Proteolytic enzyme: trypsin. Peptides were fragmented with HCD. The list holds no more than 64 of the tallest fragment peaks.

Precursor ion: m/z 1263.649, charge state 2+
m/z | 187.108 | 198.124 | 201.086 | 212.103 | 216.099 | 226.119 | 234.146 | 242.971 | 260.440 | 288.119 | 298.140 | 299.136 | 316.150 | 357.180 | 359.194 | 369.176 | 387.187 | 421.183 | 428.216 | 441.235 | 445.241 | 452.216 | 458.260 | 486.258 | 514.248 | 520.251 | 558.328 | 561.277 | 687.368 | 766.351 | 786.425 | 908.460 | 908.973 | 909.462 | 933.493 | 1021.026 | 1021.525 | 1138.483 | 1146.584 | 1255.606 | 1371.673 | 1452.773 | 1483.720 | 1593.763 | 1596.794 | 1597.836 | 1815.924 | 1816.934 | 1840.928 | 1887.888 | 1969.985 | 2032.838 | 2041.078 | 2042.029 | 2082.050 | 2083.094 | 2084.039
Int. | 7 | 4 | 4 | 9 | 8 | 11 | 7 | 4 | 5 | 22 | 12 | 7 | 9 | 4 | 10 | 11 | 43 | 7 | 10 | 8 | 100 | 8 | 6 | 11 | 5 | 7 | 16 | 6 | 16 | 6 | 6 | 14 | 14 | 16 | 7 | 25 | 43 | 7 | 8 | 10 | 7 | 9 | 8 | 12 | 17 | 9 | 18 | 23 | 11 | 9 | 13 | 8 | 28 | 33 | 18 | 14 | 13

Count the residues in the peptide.
The peptide has 23 residues.

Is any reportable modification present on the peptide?
No reportable modification.

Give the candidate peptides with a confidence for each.
- VSEAVPQPEHGVYTVFVELPNSK: confident

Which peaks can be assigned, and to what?
187.108: b2, 198.124: internal PQ-CO, 201.086: internal EA, 212.103: internal PN, 226.119: internal PQ, 234.146: y2, 288.119: internal SEA, 298.140: b3-H2O, 299.136: internal PNS, 316.150: b3, 359.194: a4, 369.176: b4-H2O, 387.187: b4, 421.183: internal PEHG, 428.216: y4-NH3, 445.241: y4, 452.216: internal PQPE, 458.260: a5, 486.258: b5, 520.251: internal PEHGV, 558.328: y5, 687.368: y6, 786.425: y7, 908.460: y16(2+), 933.493: y8, 1021.026: y18(2+), 1021.525: y18(2+) isotope, 1452.773: y13, 1593.763: b15, 1815.924: y16, 1816.934: y16 isotope, 2041.078: y18, 2082.050: b19

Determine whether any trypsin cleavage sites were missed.
Zero.

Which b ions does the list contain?
b2, b3, b4, b5, b15 and b19.

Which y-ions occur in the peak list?
y2, y4, y5, y6, y7, y8, y13, y16 and y18.

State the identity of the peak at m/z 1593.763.
The peak at m/z 1593.763 belongs to b15, i.e. the first 15 residues (VSEAVPQPEHGVYTV), charge 1+.